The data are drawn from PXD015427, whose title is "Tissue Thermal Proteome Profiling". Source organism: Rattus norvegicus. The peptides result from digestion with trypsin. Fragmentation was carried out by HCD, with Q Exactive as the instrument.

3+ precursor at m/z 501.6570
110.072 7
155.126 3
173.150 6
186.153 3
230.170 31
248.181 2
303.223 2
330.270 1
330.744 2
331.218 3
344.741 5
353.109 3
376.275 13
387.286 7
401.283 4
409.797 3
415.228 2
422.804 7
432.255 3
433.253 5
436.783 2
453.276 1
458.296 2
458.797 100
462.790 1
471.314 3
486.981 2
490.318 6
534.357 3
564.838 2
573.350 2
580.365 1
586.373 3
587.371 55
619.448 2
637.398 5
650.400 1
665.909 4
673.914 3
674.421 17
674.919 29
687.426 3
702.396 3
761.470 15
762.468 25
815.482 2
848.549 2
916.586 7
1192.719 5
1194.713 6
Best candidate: (+229.16)-TK(+229.16)LDPNK(+229.16)
ID confidence: 99%
Modified residues: a TMT 6/10/11-plex tag on the N-terminus, a TMT 6/10/11-plex tag on K2 and a TMT 6/10/11-plex tag on K7; Calculated mass: 1501.9437 Da; Intensity explained: 55%; Cleavages seen: 6 of 6; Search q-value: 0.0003; Measured neutral mass: 1501.949 Da; Stretches of unproven order: none
Peak labels: 458.797 [b4 2+]; 587.371 [y3]; 230.170 [whole tag]; 376.275 [y1]; 916.586 [b4]; 490.318 [y2]; 344.741 [b2 2+]; 401.283 [b3 2+]; 331.218 [b1]; 702.396 [y4]; 586.373 [internal-K(+229.16)LD]; 303.223 [a1]; 815.482 [y5]